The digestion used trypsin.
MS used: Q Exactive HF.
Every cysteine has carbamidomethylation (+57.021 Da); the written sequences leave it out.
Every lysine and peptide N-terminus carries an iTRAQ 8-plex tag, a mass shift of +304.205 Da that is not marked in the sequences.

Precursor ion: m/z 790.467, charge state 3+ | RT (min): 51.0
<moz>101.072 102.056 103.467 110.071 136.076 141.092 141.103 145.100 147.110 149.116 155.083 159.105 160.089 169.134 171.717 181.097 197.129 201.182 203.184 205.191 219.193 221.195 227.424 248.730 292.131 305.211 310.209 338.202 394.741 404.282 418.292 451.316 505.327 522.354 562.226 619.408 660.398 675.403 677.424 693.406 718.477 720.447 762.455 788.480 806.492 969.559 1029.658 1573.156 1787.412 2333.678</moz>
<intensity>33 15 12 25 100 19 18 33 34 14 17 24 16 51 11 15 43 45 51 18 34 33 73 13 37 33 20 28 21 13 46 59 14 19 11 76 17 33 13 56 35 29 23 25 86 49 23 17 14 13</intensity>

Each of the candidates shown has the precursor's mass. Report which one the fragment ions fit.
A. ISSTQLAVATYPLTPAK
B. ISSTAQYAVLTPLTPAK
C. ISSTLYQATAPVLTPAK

The answer is ISSTLYQATAPVLTPAK, option C.

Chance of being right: 99%
What each peak is: 101.07 = imm Q, 136.08 = imm Y, 169.13 = internal-PV-CO, 197.13 = internal-PV, 292.13 = internal-YQ, 305.21 = whole tag, 310.21 = y(3)++, 418.29 = b(1)+, 451.32 = y(1)+, 505.33 = b(2)+, 522.35 = y(2)+, 619.41 = y(3)+, 675.40 = b(4)-H2O+, 693.41 = b(4)+, 720.45 = y(4)+, 788.48 = b(5)-H2O+, 806.49 = b(5)+, 969.56 = b(6)+, 1029.66 = y(7)+